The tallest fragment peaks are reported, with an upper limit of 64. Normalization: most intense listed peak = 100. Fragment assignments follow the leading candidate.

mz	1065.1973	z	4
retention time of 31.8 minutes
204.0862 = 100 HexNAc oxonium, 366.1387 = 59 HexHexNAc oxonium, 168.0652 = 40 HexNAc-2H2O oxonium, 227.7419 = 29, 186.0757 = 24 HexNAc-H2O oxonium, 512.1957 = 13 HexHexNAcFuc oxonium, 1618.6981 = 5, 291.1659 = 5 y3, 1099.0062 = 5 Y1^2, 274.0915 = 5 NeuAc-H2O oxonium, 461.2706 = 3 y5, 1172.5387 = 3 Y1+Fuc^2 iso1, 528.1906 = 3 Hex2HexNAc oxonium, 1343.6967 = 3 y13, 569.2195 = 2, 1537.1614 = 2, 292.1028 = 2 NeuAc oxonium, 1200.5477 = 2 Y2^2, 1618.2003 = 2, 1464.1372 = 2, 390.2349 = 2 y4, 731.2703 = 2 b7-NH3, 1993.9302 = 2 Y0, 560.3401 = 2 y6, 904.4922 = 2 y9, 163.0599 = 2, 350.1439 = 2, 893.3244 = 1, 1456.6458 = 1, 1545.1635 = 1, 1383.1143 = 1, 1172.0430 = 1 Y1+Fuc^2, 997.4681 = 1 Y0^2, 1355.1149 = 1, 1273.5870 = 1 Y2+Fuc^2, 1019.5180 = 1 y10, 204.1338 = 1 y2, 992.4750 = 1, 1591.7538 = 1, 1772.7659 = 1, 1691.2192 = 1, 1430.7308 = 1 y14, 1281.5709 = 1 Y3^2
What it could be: {"TN(+2262.81)STC(+57.02)SPNLDAC(+57.02)LVAVSGK via the M+1 peak": 0.90}
Chemical formula: C167H278N30O93S2; Monoisotopic mass: 4255.7388 Da; Explained intensity: 83%; Backbone bonds with an ion: 9 of 18; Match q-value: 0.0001; Precursor neutral mass: 4256.760 Da (M+1 peak); Residues the ladder does not order: T1-C5, P7-L9, A11-L13, G18-K19

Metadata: The protease here was trypsin. The fragments were produced by HCD.